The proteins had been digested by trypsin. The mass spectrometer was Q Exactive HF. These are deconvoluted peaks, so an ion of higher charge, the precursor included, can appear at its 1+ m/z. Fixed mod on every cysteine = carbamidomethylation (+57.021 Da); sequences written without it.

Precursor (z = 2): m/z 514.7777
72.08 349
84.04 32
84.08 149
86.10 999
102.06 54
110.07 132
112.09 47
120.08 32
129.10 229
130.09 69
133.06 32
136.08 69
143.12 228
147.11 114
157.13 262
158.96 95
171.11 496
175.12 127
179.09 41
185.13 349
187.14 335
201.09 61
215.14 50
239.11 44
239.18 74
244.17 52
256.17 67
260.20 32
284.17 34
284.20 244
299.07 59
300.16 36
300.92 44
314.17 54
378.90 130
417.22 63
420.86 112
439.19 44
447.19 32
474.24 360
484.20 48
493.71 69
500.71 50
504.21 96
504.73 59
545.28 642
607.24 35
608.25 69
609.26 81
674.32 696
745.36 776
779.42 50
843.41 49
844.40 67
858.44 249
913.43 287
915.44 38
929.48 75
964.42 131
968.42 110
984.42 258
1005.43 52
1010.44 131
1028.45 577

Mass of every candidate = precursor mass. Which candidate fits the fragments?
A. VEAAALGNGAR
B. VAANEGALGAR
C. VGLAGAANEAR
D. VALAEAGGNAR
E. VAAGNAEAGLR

D fits best.

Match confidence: 99%
Identified fragments: 72.08 (imm V); 84.04 (imm E-H2O); 86.10 (imm L/I); 102.06 (imm E); 112.09 (imm R-NH3); 143.12 (a2); 157.13 (int. AL-CO); 171.11 (b2); 175.12 (y1); 185.13 (int. AL); 201.09 (int. AE); 256.17 (int. ALA); 284.20 (b3); 314.17 (int. LAE); 417.22 (y4); 474.24 (y5); 545.28 (y6); 674.32 (y7); 745.36 (y8); 858.44 (y9); 929.48 (y10)